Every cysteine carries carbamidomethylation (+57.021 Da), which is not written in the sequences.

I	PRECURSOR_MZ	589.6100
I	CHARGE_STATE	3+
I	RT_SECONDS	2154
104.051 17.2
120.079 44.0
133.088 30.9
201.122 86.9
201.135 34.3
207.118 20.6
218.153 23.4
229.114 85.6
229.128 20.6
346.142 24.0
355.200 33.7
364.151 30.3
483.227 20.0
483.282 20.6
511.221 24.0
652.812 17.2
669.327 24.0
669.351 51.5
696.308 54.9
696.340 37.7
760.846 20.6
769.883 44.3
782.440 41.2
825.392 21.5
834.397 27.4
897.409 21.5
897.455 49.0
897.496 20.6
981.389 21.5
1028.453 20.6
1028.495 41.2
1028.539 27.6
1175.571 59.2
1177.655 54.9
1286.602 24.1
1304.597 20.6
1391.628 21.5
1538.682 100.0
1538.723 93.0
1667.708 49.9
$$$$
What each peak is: imm. M (104.05), imm. F (120.08), a2 (201.12), y2 (218.15), b2 (229.11), internal EFS-H2O (346.14), internal EFS (364.15), internal FSEF (511.22), y10 2+ (652.81), y5 (669.35), y12-H2O 2+ (760.85), y6 (782.44), y7 (897.46), y8 (1028.50), y9 (1175.57), y10-H2O (1286.60), y10 (1304.60), y11 (1391.63), y12 (1538.72)
Match: VEFSEFMDLWQHAK
Certainty: 0.99
Runners-up: none found
Modifications: none | Molecular formula: C82H115N19O23S | Calculated monoisotopic mass: 1765.8134 Da | Error: -3.0 ppm | Matched intensity: 52% | Cleavages seen: 9 of 13 | Protein match: Calpain family cysteine protease (T265_14214, A0A074ZHY8) | Neutral mass: 1765.808 Da | Stretches of unproven order: V1-E2, W10-H12, A13-K14

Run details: The sample was sourced from Opisthorchis viverrini. Sample conditions: material: extracellular vesicles pelleting at 15,000 g (microvesicles); extract: EV cargo (luminal) proteins. The digesting enzyme was trypsin. For these measurements the instrument was TripleTOF 6600.